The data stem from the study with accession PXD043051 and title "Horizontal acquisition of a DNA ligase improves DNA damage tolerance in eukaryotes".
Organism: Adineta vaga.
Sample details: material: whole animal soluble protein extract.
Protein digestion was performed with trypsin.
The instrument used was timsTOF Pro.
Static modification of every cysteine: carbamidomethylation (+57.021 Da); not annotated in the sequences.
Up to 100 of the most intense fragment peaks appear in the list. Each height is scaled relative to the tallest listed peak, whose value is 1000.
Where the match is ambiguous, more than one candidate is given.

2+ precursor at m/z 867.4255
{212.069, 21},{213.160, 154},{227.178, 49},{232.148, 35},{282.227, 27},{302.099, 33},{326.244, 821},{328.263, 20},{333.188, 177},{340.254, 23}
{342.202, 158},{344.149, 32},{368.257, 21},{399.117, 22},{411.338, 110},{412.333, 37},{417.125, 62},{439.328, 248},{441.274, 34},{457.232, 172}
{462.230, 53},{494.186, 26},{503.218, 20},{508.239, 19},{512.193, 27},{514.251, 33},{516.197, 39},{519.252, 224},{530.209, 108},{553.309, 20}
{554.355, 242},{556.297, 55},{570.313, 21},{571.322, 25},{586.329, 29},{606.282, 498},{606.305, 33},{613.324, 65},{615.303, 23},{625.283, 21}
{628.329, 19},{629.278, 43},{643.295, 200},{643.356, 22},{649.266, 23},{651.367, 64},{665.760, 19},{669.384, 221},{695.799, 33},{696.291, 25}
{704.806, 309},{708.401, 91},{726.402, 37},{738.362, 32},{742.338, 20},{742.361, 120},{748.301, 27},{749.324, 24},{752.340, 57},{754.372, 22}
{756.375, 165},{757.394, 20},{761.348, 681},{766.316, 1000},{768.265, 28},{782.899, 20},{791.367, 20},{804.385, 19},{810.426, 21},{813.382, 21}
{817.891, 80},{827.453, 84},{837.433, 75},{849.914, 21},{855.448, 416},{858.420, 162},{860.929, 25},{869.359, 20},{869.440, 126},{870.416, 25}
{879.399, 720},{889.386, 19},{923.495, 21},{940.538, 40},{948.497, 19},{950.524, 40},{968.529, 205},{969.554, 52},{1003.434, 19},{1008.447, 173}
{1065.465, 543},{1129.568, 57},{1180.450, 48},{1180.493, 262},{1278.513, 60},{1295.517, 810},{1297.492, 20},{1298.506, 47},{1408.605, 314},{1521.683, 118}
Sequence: unidentified